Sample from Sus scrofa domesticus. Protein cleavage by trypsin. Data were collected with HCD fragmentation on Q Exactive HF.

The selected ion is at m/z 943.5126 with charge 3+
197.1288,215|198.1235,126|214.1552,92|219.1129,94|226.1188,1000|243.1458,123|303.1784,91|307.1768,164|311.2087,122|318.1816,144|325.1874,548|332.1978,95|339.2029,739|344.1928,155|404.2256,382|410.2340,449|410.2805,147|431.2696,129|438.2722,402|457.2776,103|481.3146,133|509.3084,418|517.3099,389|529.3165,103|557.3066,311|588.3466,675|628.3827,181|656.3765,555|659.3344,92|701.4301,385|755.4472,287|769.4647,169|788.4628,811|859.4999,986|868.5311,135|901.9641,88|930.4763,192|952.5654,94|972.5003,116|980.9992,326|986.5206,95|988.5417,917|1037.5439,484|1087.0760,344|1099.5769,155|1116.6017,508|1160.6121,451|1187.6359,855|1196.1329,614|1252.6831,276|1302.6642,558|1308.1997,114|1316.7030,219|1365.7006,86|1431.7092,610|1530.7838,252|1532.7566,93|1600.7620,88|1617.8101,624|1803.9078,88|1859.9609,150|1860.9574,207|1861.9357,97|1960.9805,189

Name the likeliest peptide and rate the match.
VPQIAFVITGGKSVEDAQEASLALTQR
P(correct): 99%
Lower-ranked matches: none found

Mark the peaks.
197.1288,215 [b2+]|198.1235,126 [int. PQ-CO]|214.1552,92 [unassigned]|219.1129,94 [int. AF]|226.1188,1000 [int. PQ]|243.1458,123 [int. GGK]|303.1784,91 [y2+]|307.1768,164 [b3-H2O+]|311.2087,122 [unassigned]|318.1816,144 [int. AFV]|325.1874,548 [b3+]|332.1978,95 [int. IAF]|339.2029,739 [int. PQI]|344.1928,155 [int. TGGK]|404.2256,382 [y3+]|410.2340,449 [unassigned]|410.2805,147 [unassigned]|431.2696,129 [unassigned]|438.2722,402 [b4+]|457.2776,103 [unassigned]|481.3146,133 [a5+]|509.3084,418 [b5+]|517.3099,389 [y4+]|529.3165,103 [unassigned]|557.3066,311 [int. PQIAF]|588.3466,675 [y5+]|628.3827,181 [a6+]|656.3765,555 [b6+]|659.3344,92 [unassigned]|701.4301,385 [y6+]|755.4472,287 [b7+]|769.4647,169 [unassigned]|788.4628,811 [y7+]|859.4999,986 [y8+]|868.5311,135 [b8+]|901.9641,88 [y17++]|930.4763,192 [y18++]|952.5654,94 [unassigned]|972.5003,116 [unassigned]|980.9992,326 [y19++]|986.5206,95 [unassigned]|988.5417,917 [y9+]|1037.5439,484 [y20++]|1087.0760,344 [y21++]|1099.5769,155 [y10-NH3+]|1116.6017,508 [y10+]|1160.6121,451 [y22++]|1187.6359,855 [y11+]|1196.1329,614 [y23++]|1252.6831,276 [y24++]|1302.6642,558 [y12+]|1308.1997,114 [y25-NH3++]|1316.7030,219 [y25++]|1365.7006,86 [unassigned]|1431.7092,610 [y13+]|1530.7838,252 [y14+]|1532.7566,93 [unassigned]|1600.7620,88 [unassigned]|1617.8101,624 [y15+]|1803.9078,88 [unassigned]|1859.9609,150 [y18+]|1860.9574,207 [y18+ isotope]|1861.9357,97 [unassigned]|1960.9805,189 [y19+]

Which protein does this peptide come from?
Collagen alpha-3(VI) chain (COL6A3, A0A8D0XST9), residues 1742 to 1768; the same sequence is also encoded elsewhere (other genes: 96).

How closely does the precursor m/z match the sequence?
theoretical_mz=943.5099; error=+2.8 ppm.

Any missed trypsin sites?
Cleavage did not occur after K12; the total is 1.